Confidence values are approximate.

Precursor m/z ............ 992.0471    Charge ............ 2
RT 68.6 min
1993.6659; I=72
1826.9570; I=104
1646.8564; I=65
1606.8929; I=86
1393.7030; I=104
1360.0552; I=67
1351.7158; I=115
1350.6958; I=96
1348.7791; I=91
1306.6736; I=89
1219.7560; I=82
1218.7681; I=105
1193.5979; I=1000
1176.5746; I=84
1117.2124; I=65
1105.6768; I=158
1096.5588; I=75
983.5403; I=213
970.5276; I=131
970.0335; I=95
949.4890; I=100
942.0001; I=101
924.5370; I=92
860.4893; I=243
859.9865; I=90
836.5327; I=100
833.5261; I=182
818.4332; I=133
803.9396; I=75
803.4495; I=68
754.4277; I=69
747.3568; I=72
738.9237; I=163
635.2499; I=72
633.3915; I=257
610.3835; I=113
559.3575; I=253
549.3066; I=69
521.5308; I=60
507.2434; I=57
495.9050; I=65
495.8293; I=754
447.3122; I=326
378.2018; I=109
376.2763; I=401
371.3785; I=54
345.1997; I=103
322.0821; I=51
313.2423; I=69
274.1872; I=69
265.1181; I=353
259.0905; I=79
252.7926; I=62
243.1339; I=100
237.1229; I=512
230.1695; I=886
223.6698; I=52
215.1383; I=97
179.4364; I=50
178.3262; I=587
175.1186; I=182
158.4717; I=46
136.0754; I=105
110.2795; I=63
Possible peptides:
- TYLEEELDK(tmt)WAK(tmt) (0.99)
Theoretical neutral mass: 1982.0766 Da
Precursor mass error: +1.5 ppm
Intensity explained: 37%
Cleavages seen: 8 of 11
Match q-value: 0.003
Source protein: Kynureninase (KYNU, Q16719)
Protein positions: 85-96
Protein's organism: Homo sapiens
Observed mass: 1982.080 Da
Order not shown by the fragments: T1-Y2, D8-K9
Matched peaks: 230.1695: intact tag; 237.1229: a2; 376.2763: y1; 265.1181: b2; 447.3122: y2; 633.3915: y3; 983.5403: precursor-NH3++; 738.9237: y8++; 1105.6768: y5; 378.2018: b3; 1218.7681: y6; 136.0754: Imm-Y; 1350.6958: b9; 859.9865: y10++; 803.4495: y9++; 507.2434: b4

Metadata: Organism(s): Homo sapiens. Proteins were cut into peptides with trypsin. Fragmentation: HCD; instrument: Orbitrap Fusion Lumos.